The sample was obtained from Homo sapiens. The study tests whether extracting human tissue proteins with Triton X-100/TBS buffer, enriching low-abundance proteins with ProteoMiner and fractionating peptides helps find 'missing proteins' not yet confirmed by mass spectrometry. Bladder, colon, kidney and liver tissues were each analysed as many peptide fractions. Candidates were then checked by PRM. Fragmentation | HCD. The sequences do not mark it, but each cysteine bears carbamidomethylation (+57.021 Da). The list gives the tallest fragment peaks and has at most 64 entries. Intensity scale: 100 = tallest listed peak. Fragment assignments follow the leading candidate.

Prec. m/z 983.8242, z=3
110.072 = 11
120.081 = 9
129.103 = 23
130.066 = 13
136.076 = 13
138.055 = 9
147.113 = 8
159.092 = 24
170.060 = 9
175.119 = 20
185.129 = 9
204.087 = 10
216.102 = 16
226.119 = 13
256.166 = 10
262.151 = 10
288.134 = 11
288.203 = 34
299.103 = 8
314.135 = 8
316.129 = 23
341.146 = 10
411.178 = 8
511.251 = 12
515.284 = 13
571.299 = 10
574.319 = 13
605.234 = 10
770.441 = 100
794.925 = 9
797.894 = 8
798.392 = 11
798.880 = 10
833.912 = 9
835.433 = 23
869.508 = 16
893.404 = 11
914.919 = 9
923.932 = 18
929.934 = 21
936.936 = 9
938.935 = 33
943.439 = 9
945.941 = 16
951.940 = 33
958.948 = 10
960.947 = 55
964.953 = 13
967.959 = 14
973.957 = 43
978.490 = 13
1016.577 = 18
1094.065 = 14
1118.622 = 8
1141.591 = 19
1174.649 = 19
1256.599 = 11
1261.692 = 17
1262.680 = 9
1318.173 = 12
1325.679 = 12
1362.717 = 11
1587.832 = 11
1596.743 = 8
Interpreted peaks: 120.081 = immonium F; 129.103 = y_1-H2O; 136.076 = immonium Y; 147.113 = y_1; 159.092 = immonium W; 288.134 = a_2; 314.135 = internal PDT; 316.129 = b_2; 511.251 = internal PVANE; 574.319 = y_5; 770.441 = y_7; 869.508 = y_8; 1016.577 = y_9; 1094.065 = y_21^2; 1174.649 = y_11; 1362.717 = y_13; 1587.832 = y_15
Candidates, best first:
* WEGNYLASKPDTPQTSGTFVPVANELK: 0.90
Mods: none
Calculated monoisotopic mass: 2948.4556 Da
Matched intensity: 32%
Backbone bonds with an ion: 10 of 26
From protein: Unconventional myosin-Id (MYO1D, O94832)
Location: 823-849
Observed mass: 2948.451 Da
Order taken from the database: W1-E2, G3-L6, A7-T12, P13-Q14, T15-S16, G17-T18, P21-V22, A23-L26